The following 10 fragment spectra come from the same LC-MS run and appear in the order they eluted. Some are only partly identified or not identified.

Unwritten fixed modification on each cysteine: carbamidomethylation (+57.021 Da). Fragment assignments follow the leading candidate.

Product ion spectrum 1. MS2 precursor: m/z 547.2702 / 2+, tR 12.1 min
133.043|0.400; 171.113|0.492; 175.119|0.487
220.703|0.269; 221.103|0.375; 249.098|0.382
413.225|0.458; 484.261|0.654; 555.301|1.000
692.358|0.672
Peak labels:
| m/z | ion |
|---|---|
| 175.119 | y1 |
| 413.225 | y3 |
| 484.261 | y4 |
| 555.301 | y5 |
| 692.358 | y6 |
| 171.113 | b2 |
| 133.043 | imm. C(cam) |
Candidate sequences: {"LGACHAAHTR": "99%"}

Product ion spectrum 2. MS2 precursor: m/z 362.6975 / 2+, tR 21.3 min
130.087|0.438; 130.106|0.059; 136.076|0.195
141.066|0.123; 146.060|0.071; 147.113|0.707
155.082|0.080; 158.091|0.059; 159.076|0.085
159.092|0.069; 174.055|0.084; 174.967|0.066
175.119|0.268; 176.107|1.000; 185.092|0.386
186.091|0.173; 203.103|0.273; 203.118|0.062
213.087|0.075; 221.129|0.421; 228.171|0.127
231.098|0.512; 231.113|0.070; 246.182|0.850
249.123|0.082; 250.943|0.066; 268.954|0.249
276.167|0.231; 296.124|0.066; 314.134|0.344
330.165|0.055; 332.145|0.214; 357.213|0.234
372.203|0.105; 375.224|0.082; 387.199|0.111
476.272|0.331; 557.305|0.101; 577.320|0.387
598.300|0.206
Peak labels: none
Candidate sequences: not identified

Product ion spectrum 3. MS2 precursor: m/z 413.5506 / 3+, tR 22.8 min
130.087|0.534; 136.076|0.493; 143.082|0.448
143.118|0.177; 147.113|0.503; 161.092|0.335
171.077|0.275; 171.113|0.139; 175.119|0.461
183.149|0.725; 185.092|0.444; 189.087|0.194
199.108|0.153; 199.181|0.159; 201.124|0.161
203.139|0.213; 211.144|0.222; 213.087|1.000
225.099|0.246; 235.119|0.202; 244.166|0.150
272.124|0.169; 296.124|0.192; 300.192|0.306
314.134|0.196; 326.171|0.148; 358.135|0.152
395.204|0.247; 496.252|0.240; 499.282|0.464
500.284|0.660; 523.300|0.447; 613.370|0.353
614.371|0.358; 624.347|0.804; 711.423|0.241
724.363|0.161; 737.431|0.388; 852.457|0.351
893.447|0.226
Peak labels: none
Candidate sequences: none found

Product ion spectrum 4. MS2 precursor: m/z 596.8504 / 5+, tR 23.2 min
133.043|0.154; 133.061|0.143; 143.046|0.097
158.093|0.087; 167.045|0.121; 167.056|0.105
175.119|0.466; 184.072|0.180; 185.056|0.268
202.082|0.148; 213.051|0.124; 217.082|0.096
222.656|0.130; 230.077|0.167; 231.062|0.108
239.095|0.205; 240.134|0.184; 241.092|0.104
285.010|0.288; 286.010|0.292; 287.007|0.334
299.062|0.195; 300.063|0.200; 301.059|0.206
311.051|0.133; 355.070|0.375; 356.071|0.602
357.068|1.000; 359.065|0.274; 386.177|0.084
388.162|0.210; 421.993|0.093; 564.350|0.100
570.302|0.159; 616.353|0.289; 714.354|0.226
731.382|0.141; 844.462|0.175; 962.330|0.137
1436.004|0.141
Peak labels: none
Candidate sequences: no reliable match

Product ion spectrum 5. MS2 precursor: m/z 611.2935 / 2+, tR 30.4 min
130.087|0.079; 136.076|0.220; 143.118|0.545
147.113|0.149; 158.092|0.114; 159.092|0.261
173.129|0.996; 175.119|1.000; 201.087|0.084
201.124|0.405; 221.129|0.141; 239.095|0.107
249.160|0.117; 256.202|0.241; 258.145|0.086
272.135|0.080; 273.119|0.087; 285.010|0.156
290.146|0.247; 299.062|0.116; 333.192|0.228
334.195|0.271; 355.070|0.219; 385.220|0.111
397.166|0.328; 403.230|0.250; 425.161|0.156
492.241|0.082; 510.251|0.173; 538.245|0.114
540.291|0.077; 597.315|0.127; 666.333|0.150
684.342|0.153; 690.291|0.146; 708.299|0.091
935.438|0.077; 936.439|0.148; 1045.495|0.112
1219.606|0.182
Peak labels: none
Candidate sequences: none found

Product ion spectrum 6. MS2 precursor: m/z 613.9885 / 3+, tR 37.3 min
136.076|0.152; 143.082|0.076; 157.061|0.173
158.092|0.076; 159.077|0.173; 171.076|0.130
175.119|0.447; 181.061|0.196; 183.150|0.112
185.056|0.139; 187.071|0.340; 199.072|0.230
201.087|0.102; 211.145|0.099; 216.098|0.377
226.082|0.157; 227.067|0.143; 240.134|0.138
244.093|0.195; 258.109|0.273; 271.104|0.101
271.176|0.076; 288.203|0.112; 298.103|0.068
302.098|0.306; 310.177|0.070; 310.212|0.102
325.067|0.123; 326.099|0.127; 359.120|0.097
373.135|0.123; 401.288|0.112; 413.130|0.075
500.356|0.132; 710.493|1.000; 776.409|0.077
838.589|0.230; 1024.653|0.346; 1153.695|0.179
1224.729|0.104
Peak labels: none
Candidate sequences: no confident match

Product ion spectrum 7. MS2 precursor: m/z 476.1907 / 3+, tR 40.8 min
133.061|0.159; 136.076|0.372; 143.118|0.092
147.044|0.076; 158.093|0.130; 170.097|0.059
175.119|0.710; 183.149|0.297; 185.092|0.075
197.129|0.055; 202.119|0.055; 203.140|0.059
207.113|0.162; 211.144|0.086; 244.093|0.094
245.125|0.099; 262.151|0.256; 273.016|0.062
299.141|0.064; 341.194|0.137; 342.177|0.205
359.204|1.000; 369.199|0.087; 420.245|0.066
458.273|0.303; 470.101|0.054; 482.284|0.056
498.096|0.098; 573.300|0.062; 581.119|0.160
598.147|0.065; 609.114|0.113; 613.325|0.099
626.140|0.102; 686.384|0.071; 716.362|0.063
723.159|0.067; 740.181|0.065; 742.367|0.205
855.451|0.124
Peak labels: none
Candidate sequences: unassigned

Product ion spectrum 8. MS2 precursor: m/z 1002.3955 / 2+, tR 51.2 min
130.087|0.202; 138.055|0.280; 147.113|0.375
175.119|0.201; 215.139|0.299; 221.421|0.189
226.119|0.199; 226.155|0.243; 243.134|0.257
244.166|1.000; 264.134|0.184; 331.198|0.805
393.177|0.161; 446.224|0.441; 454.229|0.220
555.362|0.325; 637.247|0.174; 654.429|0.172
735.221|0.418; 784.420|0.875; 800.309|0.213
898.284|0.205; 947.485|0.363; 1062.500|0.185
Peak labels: none
Candidate sequences: none found

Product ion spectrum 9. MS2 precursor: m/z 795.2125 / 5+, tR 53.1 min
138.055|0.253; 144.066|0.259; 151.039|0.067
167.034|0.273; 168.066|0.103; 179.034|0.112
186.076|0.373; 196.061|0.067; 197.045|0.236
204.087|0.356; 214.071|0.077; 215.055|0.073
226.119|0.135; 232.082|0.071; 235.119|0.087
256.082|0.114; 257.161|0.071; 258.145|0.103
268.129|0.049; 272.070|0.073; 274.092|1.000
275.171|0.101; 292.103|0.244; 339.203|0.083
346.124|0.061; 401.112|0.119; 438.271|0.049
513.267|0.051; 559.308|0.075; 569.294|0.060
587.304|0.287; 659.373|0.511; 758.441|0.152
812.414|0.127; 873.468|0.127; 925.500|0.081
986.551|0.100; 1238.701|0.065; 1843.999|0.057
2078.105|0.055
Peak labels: none
Candidate sequences: no peptide assigned

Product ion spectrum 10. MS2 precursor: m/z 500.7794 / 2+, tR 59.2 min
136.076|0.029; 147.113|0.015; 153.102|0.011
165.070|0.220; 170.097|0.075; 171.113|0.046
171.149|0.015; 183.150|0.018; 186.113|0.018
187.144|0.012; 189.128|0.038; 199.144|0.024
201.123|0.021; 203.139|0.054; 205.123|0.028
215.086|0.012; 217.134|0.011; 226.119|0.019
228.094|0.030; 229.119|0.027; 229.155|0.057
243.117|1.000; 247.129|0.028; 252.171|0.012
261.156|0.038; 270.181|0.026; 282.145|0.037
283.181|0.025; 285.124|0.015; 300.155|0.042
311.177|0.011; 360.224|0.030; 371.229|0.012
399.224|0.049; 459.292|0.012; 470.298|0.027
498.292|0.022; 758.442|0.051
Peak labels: none
Candidate sequences: none found

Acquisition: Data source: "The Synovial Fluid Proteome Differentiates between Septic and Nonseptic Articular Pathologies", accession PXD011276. Source organism: Equus caballus. The study profiles the equine synovial fluid proteome to find protein markers that separate septic from non-septic joint disease, and osteoarthritis from osteochondrosis. Synovial fluid from clinically diagnosed horses and from healthy abattoir joints was compared by label-free quantitative proteomics. The runs here cover the healthy, osteoarthritis and osteochondrosis groups. The proteins had been digested by trypsin. The spectra were recorded on Q Exactive.